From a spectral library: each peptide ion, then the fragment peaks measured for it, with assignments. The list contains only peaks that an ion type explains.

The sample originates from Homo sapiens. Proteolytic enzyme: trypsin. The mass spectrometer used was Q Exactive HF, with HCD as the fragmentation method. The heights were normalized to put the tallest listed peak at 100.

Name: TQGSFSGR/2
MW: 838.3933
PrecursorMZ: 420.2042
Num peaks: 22
74.061 76 a1+
84.045 16 Q-NH3 immonium
101.072 5 Q immonium
112.088 9 R-NH3 immonium
120.081 12 F immonium
157.110 7 y1-H2O+
158.094 8 y1-NH3+
175.120 54 y1+
186.088 5 int. QG
202.120 7 a2+
212.103 6 b2-H2O+
230.114 39 b2+
232.141 7 y2+
302.148 6 y3-NH3+
319.173 20 y3+
360.675 22 y7-H2O++
466.241 12 y4+
553.273 12 y5+
592.284 5 y6-H2O+
593.272 4 y6-NH3+
610.296 100 y6+
721.326 9 y7-NH3+
Assignment confidence: 0.99

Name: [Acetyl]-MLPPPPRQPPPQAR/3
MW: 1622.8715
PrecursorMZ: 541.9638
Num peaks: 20
146.064 3 a1+
167.119 2 int. PP-CO
174.059 3 b1+
175.120 12 y1+
195.113 4 int. PP
246.156 3 y2+
287.143 4 b2+
382.218 5 int. PRQ
414.235 20 y11+++
446.588 22 y12+++
523.797 9 y9++
563.814 7 y10-NH3++
572.325 44 y10++
612.337 6 y11-NH3++
620.851 83 y11++
660.867 9 y12-NH3++
665.378 7 y6+
669.377 100 y12++
725.918 4 y13++
726.423 6 y13++ iso1
Assignment confidence: 0.99

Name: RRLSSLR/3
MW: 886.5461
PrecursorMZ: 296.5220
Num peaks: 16
86.097 100 L/I immonium
112.088 14 R-NH3 immonium
157.108 19 b2++
158.093 8 y1-NH3+
175.119 53 y1+
279.170 39 y5-H2O++
288.203 12 y2+
290.520 7 prec-H2O+++
290.849 17 prec-NH3+++
300.681 20 b5++
357.224 13 b6++
366.231 29 y6++
375.236 30 y3+
409.267 13 b3-NH3+
462.268 27 y4+
575.350 15 y5+
Assignment confidence: 0.99

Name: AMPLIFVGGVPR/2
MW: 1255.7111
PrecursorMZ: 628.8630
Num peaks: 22
120.082 34 F immonium
158.093 5 y1-NH3+
175.090 20 a2+
175.120 22 y1+
183.150 54 int. PL-CO
197.128 5 int. VP
203.086 7 b2+
211.144 72 int. PL
255.147 9 y2-NH3+
272.169 12 y2+
284.161 17 y6-NH3++
300.139 5 b3+
324.228 25 int. PLI
413.228 8 b4+
428.263 10 y4+
485.283 46 y5+
527.823 19 y10++
584.351 34 y6+
731.422 100 y7+
844.506 70 y8+
957.587 18 y9+
1054.653 35 y10+
Assignment confidence: 0.99

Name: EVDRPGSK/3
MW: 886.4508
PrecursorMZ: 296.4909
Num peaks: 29
70.066 65 P immonium
72.082 68 V immonium
74.061 12 y1++
84.045 44 E-H2O immonium
84.082 100 K-NH3 immonium
88.040 17 D immonium
102.056 9 a1+
112.087 24 R-NH3 immonium
129.103 56 y1-H2O+
130.087 28 y1-NH3+
147.113 28 y1+
194.614 20 y4++
201.123 9 a2+
211.108 18 b2-H2O+
216.135 7 y2-H2O+
234.144 19 y2+
241.622 7 b4-H2O++
242.114 8 b4-NH3++
272.664 50 y5++
291.167 22 y3+
321.172 11 y6-H2O++
321.668 5 y6-NH3++
326.134 9 b3-H2O+
330.178 98 y6++
379.711 10 y7++
388.218 23 y4+
398.214 7 int. RPGS
426.210 7 int. DRPG
482.237 18 b4-H2O+
Assignment confidence: 0.99

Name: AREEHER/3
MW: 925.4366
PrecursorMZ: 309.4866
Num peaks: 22
84.045 22 E-H2O immonium
102.056 38 E immonium
110.072 95 H immonium
112.088 17 R-NH3 immonium
158.093 8 y1-NH3+
175.120 75 y1+
211.121 27 b2-NH3+
221.115 47 y3++
228.148 16 b2+
276.631 25 y4-H2O++
286.154 17 y2-H2O+
303.483 67 prec-H2O+++
304.162 100 y2+
312.150 16 b5++
329.194 46 a3+
341.151 9 y5-H2O++
357.190 35 b3+
419.696 15 y6-NH3++
428.207 9 y6++
441.222 33 y3+
458.235 20 a4+
486.233 50 b4+
Assignment confidence: 0.99